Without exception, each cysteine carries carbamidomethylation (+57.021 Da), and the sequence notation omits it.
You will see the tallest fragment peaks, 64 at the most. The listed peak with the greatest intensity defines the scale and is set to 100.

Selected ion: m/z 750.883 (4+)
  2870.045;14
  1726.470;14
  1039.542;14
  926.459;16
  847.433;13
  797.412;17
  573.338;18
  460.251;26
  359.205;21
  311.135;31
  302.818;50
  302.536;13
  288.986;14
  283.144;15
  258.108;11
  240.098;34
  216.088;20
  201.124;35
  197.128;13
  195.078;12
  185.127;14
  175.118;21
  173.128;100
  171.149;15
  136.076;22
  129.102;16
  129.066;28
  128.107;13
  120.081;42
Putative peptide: TVEQALATDVNHYFSTLALESHLTPSR (0.90)
Modified residues: none
Elemental formula: C132H206N36O44
Explained intensity: 58%
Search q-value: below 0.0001
Protein match: Cysteine desulfuration protein (sufE, B4EX46)
Position in protein: 95-121
Taxon: Proteus mirabilis
Measured neutral mass: 2999.503 Da
Marked peaks: 120.081 Imm-F; 136.076 Imm-Y; 173.128 a2; 175.118 y1; 185.127 internal AL; 201.124 b2; 240.098 internal EQ-18; 258.108 internal EQ; 359.205 y3; 460.251 y4; 573.338 y5; 797.412 y7; 926.459 y8; 1039.542 y9

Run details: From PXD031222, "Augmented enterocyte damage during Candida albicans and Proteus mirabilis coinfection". The study covers Candida albicans and Proteus mirabilis HI4320. Sample details: strain: HI4320; medium: KBM cell culture medium; treatment: none (unconditioned medium); time: 5 h. The proteins underwent trypsin digestion. Instrument = Q Exactive HF.